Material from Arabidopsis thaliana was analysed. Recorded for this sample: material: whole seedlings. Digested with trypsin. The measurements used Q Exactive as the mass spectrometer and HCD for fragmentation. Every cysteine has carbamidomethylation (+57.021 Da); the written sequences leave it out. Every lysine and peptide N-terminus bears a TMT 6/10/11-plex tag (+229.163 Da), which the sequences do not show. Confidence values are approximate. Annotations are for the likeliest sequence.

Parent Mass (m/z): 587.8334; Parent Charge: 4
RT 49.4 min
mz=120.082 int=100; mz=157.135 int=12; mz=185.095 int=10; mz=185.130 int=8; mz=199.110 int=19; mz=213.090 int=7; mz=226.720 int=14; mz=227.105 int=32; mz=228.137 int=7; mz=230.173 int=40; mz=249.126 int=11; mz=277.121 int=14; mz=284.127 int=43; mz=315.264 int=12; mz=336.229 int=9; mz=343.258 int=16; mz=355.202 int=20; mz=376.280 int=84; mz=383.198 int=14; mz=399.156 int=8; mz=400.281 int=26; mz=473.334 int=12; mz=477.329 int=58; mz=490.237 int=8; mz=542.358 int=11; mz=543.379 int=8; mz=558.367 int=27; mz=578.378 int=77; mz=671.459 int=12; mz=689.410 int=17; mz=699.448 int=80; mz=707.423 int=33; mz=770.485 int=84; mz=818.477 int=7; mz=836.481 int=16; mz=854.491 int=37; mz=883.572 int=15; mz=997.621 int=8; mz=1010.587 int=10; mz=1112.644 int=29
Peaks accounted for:
imm F 120.082
internal-IA-CO 157.135
internal-DP-CO 185.095
internal-IA 185.130
internal-PE-CO 199.110
internal-DP 213.090
internal-PE 227.105
internal-LN 228.137
tag ion 230.173
internal-FE-CO 249.126
internal-FE 277.121
internal-PEG 284.127
a(1) 315.264
b(1) 343.258
y(1) 376.280
internal-PEGV 383.198
internal-DPEG 399.156
b(2) 400.281
y(2) 477.329
a(3) 558.367
y(3) 578.378
a(4) 671.459
y(4)-H2O 689.410
b(4) 699.448
y(4) 707.423
b(5) 770.485
y(5)-H2O 836.481
y(5) 854.491
b(6) 883.572
b(7) 997.621
y(7) 1010.587
b(8) 1112.644
Likeliest peptide: IGWIALNDPEGVFETTK
Certainty: 99%
Lower-ranked matches: none in contention
Chemical formula: C103[13C]8H172N22[15N]2O31
Calculated monoisotopic mass: 2347.2829 Da
Precursor mass error: +9.2 ppm
Bonds covered: 13 of 16
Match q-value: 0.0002
Measured neutral mass: 2347.304 Da
Residues whose order the peaks leave open: W3-I4, P9-E10, G11-V12